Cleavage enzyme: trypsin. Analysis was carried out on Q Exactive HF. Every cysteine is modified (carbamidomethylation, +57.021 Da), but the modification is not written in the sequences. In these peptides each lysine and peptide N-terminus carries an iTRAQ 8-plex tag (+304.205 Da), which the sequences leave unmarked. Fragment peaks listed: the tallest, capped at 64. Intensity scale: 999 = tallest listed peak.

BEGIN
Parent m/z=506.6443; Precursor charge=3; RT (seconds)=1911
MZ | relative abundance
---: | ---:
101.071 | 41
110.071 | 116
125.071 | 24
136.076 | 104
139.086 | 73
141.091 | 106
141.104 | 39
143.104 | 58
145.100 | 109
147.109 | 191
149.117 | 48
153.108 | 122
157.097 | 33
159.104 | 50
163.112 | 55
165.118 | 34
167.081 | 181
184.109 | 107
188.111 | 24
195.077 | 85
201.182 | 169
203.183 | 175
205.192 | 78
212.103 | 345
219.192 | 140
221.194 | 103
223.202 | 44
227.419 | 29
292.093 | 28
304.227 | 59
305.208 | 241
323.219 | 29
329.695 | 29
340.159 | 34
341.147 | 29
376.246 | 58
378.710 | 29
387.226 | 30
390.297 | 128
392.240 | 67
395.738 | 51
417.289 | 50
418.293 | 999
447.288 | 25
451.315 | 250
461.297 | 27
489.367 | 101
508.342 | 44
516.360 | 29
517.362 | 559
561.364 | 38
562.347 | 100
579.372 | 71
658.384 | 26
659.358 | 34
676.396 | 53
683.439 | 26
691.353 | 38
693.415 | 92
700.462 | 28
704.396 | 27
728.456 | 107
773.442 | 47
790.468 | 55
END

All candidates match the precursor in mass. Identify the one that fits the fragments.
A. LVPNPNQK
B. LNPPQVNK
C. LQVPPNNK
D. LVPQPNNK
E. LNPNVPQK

Result: A, LVPNPNQK. The number of matched b and y ions is 8 for A, 2 for B, 2 for C, 3 for D and 3 for E.

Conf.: firm, 99%
What each peak is: {"imm Q": 101.071, "internal PN-CO": 184.109, "internal PN": 212.103, "intact tag": 305.208, "internal PNQ": 340.159, "y4-NH3²⁺": 387.226, "a1": 390.297, "y4²⁺": 395.738, "b1": 418.293, "y1": 451.315, "a2": 489.367, "b2": 517.362, "y2-H2O": 561.364, "y2-NH3": 562.347, "y2": 579.372, "y3": 693.415, "a4": 700.462, "b4": 728.456, "y4-NH3": 773.442, "y4": 790.468}